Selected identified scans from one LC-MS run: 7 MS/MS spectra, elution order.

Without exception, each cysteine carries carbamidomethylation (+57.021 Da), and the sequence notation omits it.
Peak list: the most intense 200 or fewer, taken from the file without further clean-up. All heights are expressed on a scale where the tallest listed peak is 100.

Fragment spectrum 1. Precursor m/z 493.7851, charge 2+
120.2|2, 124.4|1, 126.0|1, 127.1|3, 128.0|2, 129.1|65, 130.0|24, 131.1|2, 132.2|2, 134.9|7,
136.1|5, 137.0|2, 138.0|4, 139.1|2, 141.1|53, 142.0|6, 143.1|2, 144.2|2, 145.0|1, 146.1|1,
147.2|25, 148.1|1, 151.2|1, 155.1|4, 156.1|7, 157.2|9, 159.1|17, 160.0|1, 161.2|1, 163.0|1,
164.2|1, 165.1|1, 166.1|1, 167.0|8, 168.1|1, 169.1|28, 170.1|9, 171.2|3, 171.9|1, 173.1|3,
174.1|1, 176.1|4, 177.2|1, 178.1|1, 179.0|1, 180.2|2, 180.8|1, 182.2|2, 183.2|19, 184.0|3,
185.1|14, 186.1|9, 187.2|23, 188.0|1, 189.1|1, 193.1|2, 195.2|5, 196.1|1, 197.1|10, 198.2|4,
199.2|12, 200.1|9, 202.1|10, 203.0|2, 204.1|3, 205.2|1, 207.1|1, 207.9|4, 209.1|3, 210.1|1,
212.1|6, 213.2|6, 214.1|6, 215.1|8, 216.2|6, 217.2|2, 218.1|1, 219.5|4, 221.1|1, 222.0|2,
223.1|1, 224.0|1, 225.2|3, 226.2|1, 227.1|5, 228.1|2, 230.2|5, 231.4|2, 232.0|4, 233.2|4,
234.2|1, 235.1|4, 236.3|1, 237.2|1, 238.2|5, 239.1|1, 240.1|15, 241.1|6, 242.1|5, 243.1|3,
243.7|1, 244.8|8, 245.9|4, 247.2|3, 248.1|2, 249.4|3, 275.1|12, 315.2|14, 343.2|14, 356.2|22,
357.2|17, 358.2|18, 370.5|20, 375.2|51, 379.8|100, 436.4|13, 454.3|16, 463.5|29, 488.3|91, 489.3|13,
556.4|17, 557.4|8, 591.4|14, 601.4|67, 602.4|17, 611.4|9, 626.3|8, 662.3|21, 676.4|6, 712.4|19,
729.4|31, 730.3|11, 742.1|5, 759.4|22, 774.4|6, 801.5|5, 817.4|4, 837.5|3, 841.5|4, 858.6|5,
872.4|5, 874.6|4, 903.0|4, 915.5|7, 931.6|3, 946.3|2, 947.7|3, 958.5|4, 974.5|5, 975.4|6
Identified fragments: 375.2 [y3], 488.3 [y4], 601.4 [y5], 729.4 [y6], 915.5 [y8], 129.1 [b2], 157.2 [y1-H2O], 712.4 [y6-NH3], 841.5 [y7-NH3], 240.1 [b3-H2O], 230.2 [a3], 358.2 [y3-NH3 or a4], 489.3 [y4 M+1], 602.4 [y5 M+1], 730.3 [y6 M+1]
Proposed peptide: AGEQILVTR - confident, 99%

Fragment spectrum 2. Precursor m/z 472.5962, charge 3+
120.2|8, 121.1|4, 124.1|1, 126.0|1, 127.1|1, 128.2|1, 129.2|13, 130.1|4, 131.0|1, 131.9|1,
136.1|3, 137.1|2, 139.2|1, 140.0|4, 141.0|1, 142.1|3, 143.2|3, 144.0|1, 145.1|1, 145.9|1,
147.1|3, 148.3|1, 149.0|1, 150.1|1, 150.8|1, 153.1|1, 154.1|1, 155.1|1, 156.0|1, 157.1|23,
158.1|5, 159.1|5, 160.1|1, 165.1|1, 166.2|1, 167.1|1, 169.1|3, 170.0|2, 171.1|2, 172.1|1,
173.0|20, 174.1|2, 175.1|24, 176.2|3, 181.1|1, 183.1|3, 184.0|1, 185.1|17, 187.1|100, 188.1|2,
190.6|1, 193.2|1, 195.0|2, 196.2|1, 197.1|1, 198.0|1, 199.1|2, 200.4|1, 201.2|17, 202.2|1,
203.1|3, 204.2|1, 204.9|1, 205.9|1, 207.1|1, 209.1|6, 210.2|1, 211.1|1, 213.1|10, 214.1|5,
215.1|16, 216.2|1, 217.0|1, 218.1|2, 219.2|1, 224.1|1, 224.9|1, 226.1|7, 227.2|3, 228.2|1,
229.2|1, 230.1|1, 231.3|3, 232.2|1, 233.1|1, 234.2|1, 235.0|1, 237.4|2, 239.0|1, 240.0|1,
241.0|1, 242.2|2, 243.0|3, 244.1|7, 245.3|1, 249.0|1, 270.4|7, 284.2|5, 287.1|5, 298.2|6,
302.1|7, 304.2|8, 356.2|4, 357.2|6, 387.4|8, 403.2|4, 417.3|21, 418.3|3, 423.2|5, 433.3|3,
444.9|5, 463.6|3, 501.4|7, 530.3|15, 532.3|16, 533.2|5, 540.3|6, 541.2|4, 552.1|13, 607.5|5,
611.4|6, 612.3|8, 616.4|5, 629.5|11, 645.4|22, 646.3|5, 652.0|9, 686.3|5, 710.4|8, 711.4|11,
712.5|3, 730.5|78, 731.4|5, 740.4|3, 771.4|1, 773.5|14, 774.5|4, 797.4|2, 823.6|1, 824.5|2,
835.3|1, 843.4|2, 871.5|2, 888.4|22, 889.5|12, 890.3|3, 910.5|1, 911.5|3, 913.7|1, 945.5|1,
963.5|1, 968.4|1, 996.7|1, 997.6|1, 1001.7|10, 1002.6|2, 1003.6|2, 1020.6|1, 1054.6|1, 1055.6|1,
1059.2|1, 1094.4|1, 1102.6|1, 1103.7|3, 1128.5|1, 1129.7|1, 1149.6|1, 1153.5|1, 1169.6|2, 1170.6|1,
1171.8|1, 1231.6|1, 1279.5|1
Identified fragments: 175.1 [y1], 304.2 [y2], 417.3 [y3], 532.3 [y4], 645.4 [y5], 773.5 [y6], 387.4 [y6 2+], 888.4 [y7], 444.9 [y7 2+], 1001.7 [y8], 501.4 [y8 2+], 552.1 [y9 2+], 616.4 [y10 2+], 652.0 [y11 2+], 185.1 [b2], 157.1 [y1-H2O or a2], 418.3 [y3 M+1], 533.2 [y4 M+1], 646.3 [y5 M+1], 774.5 [y6 M+1], 889.5 [y7 M+1], 1002.6 [y8 M+1]
Proposed peptide: LAETLDKLDIER - confident, 99%

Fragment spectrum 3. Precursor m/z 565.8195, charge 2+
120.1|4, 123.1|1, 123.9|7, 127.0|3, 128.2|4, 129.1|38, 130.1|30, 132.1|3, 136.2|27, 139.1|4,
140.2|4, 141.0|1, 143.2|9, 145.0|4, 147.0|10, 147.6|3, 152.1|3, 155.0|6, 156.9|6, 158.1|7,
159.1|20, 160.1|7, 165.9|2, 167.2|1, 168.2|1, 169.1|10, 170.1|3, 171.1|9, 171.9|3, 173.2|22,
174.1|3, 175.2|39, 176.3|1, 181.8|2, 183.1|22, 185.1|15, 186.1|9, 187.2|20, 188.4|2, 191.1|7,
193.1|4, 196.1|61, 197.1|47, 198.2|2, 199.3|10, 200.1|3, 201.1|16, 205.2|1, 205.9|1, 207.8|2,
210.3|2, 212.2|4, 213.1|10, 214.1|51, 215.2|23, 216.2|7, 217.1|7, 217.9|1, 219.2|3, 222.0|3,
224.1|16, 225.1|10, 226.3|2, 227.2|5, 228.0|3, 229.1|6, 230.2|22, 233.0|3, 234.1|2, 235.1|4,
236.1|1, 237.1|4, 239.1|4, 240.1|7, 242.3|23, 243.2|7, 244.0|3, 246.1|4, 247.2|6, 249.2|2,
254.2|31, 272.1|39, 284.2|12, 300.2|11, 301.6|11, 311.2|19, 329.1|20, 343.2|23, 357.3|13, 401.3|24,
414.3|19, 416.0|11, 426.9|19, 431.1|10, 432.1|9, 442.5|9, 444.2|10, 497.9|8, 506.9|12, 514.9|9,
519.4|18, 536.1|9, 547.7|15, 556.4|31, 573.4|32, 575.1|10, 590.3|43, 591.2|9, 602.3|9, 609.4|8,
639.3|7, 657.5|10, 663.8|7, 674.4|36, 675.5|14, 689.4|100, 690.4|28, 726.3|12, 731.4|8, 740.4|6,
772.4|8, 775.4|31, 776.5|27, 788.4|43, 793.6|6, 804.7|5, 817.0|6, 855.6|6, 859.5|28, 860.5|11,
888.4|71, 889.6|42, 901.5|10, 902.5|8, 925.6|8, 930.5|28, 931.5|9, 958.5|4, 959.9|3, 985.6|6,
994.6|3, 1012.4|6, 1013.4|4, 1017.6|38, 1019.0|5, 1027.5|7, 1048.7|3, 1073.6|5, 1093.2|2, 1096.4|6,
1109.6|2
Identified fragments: 175.2 [y1], 246.1 [y2], 519.4 [y4], 590.3 [y5], 689.4 [y6], 788.4 [y7], 859.5 [y8], 930.5 [y9], 1017.6 [y10], 201.1 [b2], 272.1 [b3], 343.2 [b4], 183.1 [b2-H2O], 254.2 [b3-H2O], 173.2 [a2], 414.3 [a5 or y3-H2O], 556.4 [p-H2O 2+], 159.1 [Imm-W], 591.2 [y5 M+1], 690.4 [y6 M+1], 860.5 [y8 M+1], 931.5 [y9 M+1]
Proposed peptide: LSAAVVASWAR - confident, 99%

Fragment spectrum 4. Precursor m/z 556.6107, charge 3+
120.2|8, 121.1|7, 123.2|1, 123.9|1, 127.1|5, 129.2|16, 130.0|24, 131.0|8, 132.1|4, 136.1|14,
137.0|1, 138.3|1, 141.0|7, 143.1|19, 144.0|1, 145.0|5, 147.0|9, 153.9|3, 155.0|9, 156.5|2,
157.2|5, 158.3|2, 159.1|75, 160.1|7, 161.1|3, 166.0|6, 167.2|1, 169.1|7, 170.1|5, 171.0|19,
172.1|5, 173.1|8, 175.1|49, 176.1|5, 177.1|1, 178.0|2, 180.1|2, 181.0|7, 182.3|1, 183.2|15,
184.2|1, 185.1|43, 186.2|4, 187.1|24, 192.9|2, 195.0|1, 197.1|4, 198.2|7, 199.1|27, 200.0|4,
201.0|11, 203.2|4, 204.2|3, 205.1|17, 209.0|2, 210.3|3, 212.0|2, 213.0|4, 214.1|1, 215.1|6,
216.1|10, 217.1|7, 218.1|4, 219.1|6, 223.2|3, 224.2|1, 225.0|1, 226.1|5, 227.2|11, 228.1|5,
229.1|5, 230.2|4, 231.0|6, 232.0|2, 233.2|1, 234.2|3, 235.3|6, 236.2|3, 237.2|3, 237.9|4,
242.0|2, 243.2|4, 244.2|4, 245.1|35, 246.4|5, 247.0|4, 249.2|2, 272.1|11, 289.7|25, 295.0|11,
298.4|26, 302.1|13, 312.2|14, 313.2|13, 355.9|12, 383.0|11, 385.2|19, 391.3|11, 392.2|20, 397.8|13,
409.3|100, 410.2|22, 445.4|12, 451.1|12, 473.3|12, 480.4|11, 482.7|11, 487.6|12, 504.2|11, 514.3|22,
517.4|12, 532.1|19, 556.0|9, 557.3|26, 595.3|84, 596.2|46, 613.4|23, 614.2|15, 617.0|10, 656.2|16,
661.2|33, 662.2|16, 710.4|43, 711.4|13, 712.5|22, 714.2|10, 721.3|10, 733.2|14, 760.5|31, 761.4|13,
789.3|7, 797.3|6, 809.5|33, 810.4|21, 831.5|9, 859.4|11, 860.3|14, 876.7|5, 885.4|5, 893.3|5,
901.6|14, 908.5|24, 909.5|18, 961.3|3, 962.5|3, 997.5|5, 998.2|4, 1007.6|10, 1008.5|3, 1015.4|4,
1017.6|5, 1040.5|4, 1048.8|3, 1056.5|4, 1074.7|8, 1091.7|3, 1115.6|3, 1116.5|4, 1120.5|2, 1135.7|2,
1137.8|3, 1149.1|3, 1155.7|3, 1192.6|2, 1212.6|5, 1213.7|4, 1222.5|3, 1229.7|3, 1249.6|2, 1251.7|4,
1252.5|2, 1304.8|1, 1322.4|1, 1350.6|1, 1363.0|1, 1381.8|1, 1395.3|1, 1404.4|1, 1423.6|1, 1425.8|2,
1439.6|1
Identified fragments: 175.1 [y1], 312.2 [y2], 409.3 [y3], 205.1 [y3 2+], 595.3 [y4], 710.4 [y5], 355.9 [y5 2+], 809.5 [y6], 908.5 [y7], 1007.6 [y8], 1251.7 [y10], 712.5 [y12 2+], 245.1 [b2], 532.1 [b5], 661.2 [b6], 760.5 [b7], 859.4 [b8], 392.2 [y3-NH3], 227.2 [b2-H2O], 514.3 [b5-H2O], 504.2 [y8 2+ or a5], 120.2 [Imm-F], 159.1 [Imm-W], 410.2 [y3 M+1], 662.2 [b6 M+1], 711.4 [y5 M+1], 761.4 [b7 M+1], 810.4 [y6 M+1], 909.5 [y7 M+1], 1008.5 [y8 M+1], 1252.5 [y10 M+1]
Proposed peptide: FPTADEVVVDWPHR - confident, 99%

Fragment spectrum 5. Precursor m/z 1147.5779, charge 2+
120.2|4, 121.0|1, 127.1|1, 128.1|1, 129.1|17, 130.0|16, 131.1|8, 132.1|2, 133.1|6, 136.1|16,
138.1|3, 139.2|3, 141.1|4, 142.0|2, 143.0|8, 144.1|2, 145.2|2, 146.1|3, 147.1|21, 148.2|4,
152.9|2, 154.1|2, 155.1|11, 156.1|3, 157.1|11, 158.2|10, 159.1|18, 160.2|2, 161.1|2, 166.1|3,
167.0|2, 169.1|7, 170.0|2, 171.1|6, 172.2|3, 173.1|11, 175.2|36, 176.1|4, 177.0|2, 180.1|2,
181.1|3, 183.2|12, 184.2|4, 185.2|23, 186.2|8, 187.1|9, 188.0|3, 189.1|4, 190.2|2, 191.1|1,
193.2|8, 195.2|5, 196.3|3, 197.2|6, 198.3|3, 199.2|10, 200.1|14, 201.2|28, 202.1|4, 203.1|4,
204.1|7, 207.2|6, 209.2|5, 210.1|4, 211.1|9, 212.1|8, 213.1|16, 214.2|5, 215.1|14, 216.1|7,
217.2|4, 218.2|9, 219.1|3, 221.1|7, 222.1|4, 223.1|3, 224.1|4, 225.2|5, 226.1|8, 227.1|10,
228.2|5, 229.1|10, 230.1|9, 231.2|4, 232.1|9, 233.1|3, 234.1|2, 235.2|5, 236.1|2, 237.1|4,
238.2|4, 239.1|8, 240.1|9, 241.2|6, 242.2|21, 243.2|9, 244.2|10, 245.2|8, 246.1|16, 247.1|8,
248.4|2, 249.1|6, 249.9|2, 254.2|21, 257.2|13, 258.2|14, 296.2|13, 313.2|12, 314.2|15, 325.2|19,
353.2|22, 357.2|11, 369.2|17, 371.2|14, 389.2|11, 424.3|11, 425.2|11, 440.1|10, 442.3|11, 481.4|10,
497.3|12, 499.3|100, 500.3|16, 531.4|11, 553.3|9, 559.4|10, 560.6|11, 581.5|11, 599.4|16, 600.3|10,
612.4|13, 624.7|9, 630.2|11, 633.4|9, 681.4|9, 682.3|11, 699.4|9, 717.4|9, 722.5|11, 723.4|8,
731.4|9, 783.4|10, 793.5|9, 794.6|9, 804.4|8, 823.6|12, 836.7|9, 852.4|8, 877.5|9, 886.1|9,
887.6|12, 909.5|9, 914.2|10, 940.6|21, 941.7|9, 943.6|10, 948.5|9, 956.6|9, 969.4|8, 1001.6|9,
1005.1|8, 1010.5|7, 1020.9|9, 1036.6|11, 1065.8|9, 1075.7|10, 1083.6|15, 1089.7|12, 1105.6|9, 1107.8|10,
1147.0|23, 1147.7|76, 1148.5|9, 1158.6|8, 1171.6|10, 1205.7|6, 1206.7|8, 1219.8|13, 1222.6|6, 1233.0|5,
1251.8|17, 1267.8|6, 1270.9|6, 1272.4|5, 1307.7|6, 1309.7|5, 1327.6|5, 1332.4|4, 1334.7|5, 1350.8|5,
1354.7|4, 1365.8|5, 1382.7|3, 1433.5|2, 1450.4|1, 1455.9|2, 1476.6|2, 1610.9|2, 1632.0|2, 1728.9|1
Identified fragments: 147.1 [y1], 246.1 [y2], 499.3 [y5], 612.4 [y6], 887.6 [y8], 1171.6 [y11], 1334.7 [y12], 201.2 [b2], 314.2 [b3], 442.3 [b4], 699.4 [b6], 129.1 [y1-H2O], 722.5 [y7-H2O], 296.2 [b3-H2O], 424.3 [b4-H2O], 425.2 [b4-NH3], 553.3 [b5-NH3], 681.4 [b6-H2O], 682.3 [b6-NH3], 1105.6 [b9-H2O], 173.1 [a2], 120.2 [Imm-F], 136.1 [Imm-Y], 500.3 [y5 M+1]
Proposed peptide: EALQQEFNYANVM[+15.9949]QIPGVVK - confident, 99%

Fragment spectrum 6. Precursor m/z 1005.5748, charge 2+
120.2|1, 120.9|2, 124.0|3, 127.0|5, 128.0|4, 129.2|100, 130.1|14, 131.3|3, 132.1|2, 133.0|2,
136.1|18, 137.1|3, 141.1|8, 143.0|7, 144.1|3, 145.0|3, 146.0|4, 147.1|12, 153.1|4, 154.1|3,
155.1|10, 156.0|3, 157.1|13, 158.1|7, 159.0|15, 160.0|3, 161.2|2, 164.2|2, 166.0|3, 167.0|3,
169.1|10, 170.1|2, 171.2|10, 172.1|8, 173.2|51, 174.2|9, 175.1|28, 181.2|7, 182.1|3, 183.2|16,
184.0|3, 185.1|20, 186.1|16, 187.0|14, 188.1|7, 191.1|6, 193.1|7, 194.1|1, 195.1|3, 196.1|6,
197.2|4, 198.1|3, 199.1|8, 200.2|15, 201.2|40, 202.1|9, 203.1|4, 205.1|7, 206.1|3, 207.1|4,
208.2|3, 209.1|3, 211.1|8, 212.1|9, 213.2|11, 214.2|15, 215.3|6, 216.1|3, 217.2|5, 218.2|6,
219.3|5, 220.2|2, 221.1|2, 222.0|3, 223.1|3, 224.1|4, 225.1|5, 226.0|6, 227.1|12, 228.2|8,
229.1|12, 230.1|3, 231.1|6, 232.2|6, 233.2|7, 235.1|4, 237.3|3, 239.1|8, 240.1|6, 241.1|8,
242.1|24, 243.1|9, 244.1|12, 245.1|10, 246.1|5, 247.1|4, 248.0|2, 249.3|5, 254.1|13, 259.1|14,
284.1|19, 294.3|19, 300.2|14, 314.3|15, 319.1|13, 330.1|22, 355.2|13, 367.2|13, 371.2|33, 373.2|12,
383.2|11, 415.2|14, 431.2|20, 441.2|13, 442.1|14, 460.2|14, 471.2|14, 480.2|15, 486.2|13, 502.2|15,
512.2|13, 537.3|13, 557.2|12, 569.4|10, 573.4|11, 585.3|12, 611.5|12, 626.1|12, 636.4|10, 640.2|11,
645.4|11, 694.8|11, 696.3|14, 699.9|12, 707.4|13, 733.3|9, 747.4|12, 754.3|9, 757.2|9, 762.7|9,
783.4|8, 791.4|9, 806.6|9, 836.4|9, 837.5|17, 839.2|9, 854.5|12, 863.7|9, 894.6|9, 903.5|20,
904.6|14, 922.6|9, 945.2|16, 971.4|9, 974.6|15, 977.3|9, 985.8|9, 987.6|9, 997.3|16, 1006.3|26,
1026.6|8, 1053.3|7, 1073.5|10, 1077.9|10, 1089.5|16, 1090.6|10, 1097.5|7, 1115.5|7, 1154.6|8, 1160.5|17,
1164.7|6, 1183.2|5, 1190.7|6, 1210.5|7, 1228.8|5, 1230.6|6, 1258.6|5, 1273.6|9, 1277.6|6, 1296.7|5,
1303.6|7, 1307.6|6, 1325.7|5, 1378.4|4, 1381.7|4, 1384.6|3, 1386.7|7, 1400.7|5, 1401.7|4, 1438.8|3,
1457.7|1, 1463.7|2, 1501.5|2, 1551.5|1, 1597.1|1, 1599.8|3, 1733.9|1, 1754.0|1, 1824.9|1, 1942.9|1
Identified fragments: 147.1 [y1], 294.3 [y2], 537.3 [y5], 806.6 [y8], 903.5 [y9], 1089.5 [y10], 1190.7 [y11], 1400.7 [y13], 171.2 [b2], 284.1 [b3], 129.2 [y1-H2O], 153.1 [b2-H2O], 143.0 [a2], 707.4 [b7 or y7], 159.0 [Imm-W], 1401.7 [y13 M+1]
Proposed peptide: IGLKPTPLTWPVGIAGDFK - probable, 90%

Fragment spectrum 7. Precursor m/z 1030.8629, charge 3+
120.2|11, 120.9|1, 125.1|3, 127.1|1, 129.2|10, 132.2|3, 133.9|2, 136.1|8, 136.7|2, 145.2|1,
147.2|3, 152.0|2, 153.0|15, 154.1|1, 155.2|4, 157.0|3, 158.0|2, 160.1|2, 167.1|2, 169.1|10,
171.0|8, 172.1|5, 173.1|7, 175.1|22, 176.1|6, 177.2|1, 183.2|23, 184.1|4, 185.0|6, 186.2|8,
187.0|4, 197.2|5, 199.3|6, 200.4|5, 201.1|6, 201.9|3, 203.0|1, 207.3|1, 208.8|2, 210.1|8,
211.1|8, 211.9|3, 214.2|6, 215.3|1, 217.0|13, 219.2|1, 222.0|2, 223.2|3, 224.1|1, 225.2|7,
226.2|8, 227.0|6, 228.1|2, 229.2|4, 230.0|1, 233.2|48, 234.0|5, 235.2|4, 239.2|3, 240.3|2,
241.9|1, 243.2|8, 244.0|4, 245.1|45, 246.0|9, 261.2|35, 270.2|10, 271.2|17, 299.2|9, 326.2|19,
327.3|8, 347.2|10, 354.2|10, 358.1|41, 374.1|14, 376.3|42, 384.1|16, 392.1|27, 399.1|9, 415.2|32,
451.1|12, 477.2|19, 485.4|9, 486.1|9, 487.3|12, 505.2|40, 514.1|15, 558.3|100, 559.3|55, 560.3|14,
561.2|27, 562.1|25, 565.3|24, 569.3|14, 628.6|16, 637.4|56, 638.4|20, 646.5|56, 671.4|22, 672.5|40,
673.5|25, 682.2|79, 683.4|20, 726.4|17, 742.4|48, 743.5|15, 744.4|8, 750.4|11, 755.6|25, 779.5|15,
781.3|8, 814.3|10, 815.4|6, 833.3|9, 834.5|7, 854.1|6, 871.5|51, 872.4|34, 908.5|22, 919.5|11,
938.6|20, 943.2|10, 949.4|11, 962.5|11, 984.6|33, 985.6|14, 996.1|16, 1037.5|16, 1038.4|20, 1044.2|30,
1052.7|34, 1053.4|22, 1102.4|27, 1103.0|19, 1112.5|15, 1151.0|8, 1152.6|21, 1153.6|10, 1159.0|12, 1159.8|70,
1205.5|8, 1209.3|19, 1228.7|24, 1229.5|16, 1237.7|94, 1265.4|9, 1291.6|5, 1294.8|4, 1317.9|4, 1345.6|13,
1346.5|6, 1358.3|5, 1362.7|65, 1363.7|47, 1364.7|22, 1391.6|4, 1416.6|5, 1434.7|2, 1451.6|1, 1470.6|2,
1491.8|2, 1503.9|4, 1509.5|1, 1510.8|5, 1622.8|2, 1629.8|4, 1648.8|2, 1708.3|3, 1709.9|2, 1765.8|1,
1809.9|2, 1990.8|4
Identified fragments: 175.1 [y1], 558.3 [y5], 671.4 [y6], 742.4 [y7], 871.5 [y8], 984.6 [y9], 1112.5 [y10], 1503.9 [y13], 569.3 [y15 3+], 938.6 [y17 2+], 1052.7 [y19 2+], 1159.0 [y21 2+], 1358.3 [y25 2+], 261.2 [b2], 376.3 [b3], 505.2 [b4], 157.0 [y1-H2O], 243.2 [b2-H2O], 358.1 [b3-H2O], 233.2 [a2], 120.2 [Imm-F], 136.1 [Imm-Y], 743.5 [y7 M+1], 872.4 [y8 M+1], 985.6 [y9 M+1]
Proposed peptide: LFDELGVNVNNGLSDLYDKIEALPASQR - confident, 99%

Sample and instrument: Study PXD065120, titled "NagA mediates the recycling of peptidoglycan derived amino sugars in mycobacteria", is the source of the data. Sample organism: Mycolicibacterium smegmatis. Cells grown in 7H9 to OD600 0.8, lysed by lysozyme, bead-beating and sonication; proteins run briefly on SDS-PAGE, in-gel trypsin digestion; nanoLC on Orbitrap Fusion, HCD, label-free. Protein cleavage by trypsin. Measured on Orbitrap Fusion. The fragment scans are low resolution (about ±0.5 m/z).